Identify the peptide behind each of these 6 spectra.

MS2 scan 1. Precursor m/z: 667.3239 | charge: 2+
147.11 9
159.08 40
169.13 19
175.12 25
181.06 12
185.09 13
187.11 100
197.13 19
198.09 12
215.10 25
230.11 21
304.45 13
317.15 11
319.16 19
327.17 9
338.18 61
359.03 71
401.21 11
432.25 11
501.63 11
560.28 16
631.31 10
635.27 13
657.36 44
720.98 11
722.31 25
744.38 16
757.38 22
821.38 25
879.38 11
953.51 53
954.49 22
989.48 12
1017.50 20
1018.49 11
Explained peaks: 175.12 is y1, 722.31 is y6, 821.38 is y7, 1017.50 is y9, 159.08 is b2, 230.11 is b3, 317.15 is b4, 757.38 is y7-CH4SO, 327.17 is int(AASP)
Sequence: SAASPVVSSM(ox)PER
Probability: 99%
Mods: oxidation on M10; Monoisotopic mass: 1332.6344 Da; Mass error: -0.8 ppm; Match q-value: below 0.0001; From protein: Protein SON (SON, P18583); Order not fixed by the main ion series: S1-A2, P5-V6, S8-E12

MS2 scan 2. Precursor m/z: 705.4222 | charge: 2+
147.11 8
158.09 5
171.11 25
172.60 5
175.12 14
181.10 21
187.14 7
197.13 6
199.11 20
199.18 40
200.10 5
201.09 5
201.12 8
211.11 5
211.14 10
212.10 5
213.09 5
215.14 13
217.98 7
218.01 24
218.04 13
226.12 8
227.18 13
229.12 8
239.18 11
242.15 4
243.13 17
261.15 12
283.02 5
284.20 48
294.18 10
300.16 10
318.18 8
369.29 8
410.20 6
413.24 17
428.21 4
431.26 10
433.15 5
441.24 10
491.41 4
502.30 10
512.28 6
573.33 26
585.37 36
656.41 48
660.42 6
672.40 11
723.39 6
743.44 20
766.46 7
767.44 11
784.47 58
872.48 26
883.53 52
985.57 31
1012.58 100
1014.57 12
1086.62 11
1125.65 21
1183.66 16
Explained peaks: 147.11 is y1, 261.15 is y2, 318.18 is y3, 431.26 is y4, 502.30 is y5, 573.33 is y6, 672.40 is y7, 743.44 is y8, 872.48 is y9, 985.57 is y10, 1086.62 is y11, 1183.66 is y12, 227.18 is b2, 199.18 is a2, 242.15 is int(AVA), 300.16 is int(EAV), 413.24 is int(LEAV), 441.24 is int(PTLE)
Sequence: ILPTLEAVAALGNK
Probability: 99%
Mods: none; Monoisotopic mass: 1408.8290 Da; Mass error: +0.6 ppm; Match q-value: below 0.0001; From protein: Interleukin enhancer-binding factor 2 (ILF2, Q12905); Order not fixed by the main ion series: none

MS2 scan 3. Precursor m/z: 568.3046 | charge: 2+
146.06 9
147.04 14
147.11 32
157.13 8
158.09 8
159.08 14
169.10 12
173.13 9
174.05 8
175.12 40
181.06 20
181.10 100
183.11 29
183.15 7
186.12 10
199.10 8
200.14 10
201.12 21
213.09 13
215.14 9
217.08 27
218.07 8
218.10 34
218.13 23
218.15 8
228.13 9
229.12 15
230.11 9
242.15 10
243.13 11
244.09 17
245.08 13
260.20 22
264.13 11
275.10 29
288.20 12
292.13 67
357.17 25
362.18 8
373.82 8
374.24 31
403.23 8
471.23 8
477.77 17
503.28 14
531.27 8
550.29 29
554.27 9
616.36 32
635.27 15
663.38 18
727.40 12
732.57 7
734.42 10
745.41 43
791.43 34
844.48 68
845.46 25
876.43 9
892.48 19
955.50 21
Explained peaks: 147.11 is y1, 260.20 is y2, 374.24 is y3, 503.28 is y4, 616.36 is y5, 745.41 is y6, 844.48 is y7, 292.13 is b2, 727.40 is y6-H2O, 955.50 is y8-NH3, 477.77 is y8-H2O^2+, 275.10 is b2-NH3, 264.13 is a2, 357.17 is int(QVE)
Sequence: YQVELENLK
Probability: 99%
Mods: none; Monoisotopic mass: 1134.5921 Da; Mass error: +2.3 ppm; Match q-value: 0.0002; From protein: TATA element modulatory factor (TMF1, P82094); Order not fixed by the main ion series: Y1-Q2

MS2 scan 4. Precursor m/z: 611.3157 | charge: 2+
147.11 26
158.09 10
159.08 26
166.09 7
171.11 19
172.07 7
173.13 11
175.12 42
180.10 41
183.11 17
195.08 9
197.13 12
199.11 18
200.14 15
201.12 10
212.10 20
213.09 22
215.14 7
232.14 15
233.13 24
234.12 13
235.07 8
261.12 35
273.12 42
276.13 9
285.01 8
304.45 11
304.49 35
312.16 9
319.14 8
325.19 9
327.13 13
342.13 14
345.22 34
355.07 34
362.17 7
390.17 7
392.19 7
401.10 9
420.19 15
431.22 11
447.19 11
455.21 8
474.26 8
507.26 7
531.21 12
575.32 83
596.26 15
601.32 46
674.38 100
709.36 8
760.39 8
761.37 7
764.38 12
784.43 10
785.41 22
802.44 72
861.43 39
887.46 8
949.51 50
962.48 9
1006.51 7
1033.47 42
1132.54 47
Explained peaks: 175.12 is y1, 232.14 is y2, 345.22 is y3, 575.32 is y5, 674.38 is y6, 802.44 is y7, 949.51 is y8, 159.08 is b2, 273.12 is b3, 420.19 is b4, 158.09 is y1-NH3, 784.43 is y7-H2O, 785.41 is y7-NH3, 531.21 is b5-NH3, 392.19 is a4, 171.11 is int(LG), 172.07 is int(GN), 173.13 is int(VT-CO), 183.11 is int(VT-H2O), 201.12 is int(VT), 276.13 is int(FQ), 319.14 is int(GNF)
Sequence: TGNFQVTELGR
Probability: 99%
Mods: none; Monoisotopic mass: 1220.6149 Da; Mass error: +1.6 ppm; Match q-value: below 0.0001; From protein: U5 small nuclear ribonucleoprotein 200 kDa helicase (SNRNP200, O75643); Order not fixed by the main ion series: T1-G2, T7-E8

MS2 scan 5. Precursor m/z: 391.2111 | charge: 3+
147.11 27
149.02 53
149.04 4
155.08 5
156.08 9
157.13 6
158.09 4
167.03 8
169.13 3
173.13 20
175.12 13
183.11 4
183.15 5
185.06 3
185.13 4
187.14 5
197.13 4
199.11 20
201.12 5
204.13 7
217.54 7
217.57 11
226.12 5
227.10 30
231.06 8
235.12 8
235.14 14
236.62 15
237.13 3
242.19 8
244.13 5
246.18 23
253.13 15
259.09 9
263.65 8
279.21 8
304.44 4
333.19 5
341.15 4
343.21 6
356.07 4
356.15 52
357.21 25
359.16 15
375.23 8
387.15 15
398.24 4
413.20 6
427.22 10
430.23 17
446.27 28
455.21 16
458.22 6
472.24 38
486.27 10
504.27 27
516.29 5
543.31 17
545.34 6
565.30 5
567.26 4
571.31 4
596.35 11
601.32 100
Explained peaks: 147.11 is y1, 246.18 is y2, 375.23 is y3, 504.27 is y4, 601.32 is y5, 242.19 is b2, 357.21 is b3, 472.24 is b4, 236.62 is b4^2+, 571.31 is b5, 455.21 is b4-NH3, 543.31 is a5, 356.15 is int(PEE), 359.16 is int(KDD), 458.22 is int(KDDV)
Sequence: LKDDVPEEVK
Probability: 99%
Mods: none; Monoisotopic mass: 1170.6132 Da; Mass error: -1.5 ppm; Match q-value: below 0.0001; From protein: Mitochondrial tRNA methylthiotransferase CDK5RAP1 (CDK5RAP1, Q96SZ6); Order not fixed by the main ion series: L1-K2

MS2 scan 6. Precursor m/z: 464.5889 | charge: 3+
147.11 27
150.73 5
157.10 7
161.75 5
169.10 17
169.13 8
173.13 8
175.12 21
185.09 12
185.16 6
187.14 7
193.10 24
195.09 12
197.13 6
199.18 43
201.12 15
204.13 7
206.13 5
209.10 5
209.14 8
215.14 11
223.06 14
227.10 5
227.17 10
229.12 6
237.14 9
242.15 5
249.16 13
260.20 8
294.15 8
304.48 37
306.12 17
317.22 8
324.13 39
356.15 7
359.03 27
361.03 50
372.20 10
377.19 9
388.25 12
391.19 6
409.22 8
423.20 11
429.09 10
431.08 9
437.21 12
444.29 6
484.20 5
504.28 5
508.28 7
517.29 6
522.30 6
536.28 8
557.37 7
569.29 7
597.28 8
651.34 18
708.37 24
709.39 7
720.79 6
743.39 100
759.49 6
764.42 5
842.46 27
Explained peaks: 147.11 is y1, 260.20 is y2, 317.22 is y3, 388.25 is y4, 517.29 is y5, 743.39 is y7, 372.20 is y7^2+, 842.46 is y8, 227.17 is b2, 199.18 is a2, 242.15 is int(AGL), 294.15 is int(GHV), 306.12 is int(EGH-H2O), 324.13 is int(EGH), 356.15 is int(PEE), 423.20 is int(EGHV), 437.21 is int(LEGH), 484.20 is int(PEEAG)
Sequence: LLEGHVPEEAGLK
Probability: 99%
Mods: none; Monoisotopic mass: 1390.7456 Da; Mass error: -0.5 ppm; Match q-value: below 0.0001; From protein: Protein AHNAK2 (AHNAK2, Q8IVF2); Order not fixed by the main ion series: E3-H5, P7-E8

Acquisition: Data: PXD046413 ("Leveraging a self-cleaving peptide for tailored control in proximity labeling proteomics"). The sample was prepared from Homo sapiens. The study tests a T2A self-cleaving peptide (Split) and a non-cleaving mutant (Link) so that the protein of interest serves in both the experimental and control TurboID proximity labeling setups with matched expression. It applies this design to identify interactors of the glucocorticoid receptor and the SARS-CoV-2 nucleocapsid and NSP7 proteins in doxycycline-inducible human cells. Protease for the digest: trypsin. The experiment used Q Exactive HF as its mass spectrometer. Processing: isotope clusters collapsed and converted to charge 1; other peaks left as measured.